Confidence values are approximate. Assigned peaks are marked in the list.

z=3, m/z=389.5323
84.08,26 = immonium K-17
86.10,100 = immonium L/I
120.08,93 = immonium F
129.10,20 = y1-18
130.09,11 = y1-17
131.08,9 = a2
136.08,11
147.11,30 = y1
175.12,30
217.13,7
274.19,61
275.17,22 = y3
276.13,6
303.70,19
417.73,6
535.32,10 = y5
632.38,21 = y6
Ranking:
1. GTDNFPFLGAK (0.90)
Mods: none | Elemental formula: C54H79N13O16 | Theoretical neutral mass: 1165.5768 Da | Bonds covered: 4 of 10 | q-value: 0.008 | Neutral mass: 1165.575 Da

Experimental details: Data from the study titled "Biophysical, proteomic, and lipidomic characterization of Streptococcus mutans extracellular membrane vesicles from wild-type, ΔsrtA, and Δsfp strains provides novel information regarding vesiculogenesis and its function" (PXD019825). The sample comes from Streptococcus mutans serotype C. The peptides result from digestion with trypsin. Data were collected on Q Exactive HF.